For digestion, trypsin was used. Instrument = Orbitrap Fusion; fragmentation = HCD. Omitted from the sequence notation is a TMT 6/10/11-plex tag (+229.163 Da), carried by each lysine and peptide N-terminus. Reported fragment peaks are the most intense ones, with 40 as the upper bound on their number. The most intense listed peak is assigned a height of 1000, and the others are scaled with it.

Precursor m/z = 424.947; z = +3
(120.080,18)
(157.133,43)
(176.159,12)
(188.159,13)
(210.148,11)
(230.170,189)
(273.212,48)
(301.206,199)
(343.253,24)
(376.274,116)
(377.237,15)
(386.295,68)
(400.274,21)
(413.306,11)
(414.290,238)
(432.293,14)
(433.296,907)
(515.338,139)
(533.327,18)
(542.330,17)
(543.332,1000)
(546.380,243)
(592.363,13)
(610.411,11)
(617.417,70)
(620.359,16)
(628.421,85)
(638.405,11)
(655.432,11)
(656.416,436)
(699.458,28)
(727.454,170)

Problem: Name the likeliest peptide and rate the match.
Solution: AIELALGK
Probability: 99%

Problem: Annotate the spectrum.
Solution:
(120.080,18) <?>
(157.133,43) <?>
(176.159,12) <?>
(188.159,13) <?>
(210.148,11) <?>
(230.170,189) <intact tag>
(273.212,48) <a1>
(301.206,199) <b1>
(343.253,24) <?>
(376.274,116) <y1>
(377.237,15) <?>
(386.295,68) <a2>
(400.274,21) <?>
(413.306,11) <?>
(414.290,238) <b2>
(432.293,14) <?>
(433.296,907) <y2>
(515.338,139) <a3>
(533.327,18) <?>
(542.330,17) <?>
(543.332,1000) <b3>
(546.380,243) <y3>
(592.363,13) <?>
(610.411,11) <?>
(617.417,70) <y4>
(620.359,16) <?>
(628.421,85) <a4>
(638.405,11) <b4-H2O>
(655.432,11) <?>
(656.416,436) <b4>
(699.458,28) <a5>
(727.454,170) <b5>

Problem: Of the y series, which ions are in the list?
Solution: y1, y2, y3 and y4.

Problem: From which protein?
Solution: Aspartate aminotransferase (Got2-RA, H5V866), residues 111 to 118; the same sequence is also encoded elsewhere (other genes: 1).

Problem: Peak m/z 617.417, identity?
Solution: The ion y4 accounts for m/z 617.417: the last 4 residues (ALGK), charge 1+.

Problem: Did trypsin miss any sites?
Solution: No site was missed.